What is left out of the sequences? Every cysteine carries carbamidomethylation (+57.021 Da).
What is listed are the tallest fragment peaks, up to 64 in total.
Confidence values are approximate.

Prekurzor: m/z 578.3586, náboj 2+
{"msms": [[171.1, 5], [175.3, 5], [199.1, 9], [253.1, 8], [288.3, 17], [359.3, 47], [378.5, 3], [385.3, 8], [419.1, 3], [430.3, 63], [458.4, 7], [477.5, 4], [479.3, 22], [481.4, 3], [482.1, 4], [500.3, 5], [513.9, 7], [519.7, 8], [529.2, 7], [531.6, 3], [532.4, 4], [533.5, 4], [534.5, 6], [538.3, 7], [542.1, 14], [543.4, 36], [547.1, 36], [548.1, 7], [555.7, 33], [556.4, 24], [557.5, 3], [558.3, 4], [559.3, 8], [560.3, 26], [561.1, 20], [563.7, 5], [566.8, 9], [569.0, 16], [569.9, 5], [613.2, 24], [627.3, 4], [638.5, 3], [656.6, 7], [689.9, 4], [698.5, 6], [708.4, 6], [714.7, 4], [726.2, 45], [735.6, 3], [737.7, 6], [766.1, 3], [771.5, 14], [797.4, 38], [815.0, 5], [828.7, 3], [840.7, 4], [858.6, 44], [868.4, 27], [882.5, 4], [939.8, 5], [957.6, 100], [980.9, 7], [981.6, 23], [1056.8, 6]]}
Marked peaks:
y9 957.6
y4 430.3
y3 359.3
b7 726.2
y8 858.6
b8 797.4
y5 543.4
b9 868.4
b6 613.2
b10 981.6
y9++ 479.3
y2 288.3
y7 771.5
b2 199.1
b4 385.3
y6 656.6
b7-H2O 708.4
a2 171.1
b5 500.3
y1 175.3
Sequence: VVVSDLLAALR, near certain, 99%
Modifications: none | Formula: C52H94N14O15 | Monoisotopic mass: 1154.7023 Da | Error: +0.3 ppm | Matched intensity: 61% | Bond coverage: 9 of 10 | Measured neutral mass: 1154.703 Da | Order not shown by the fragments: none

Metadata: The sample was taken from Verticillium longisporum. Experimental condition: strain: Vl43; material: culture supernatant (exoproteome); medium: simulated xylem medium; time: 4 days in test medium after 4 days pre-culture. enzyme=trypsin. Precursors were fragmented using CID; instrument: LTQ Orbitrap Velos. Low-resolution MS/MS; allow 0.5 m/z on fragment masses.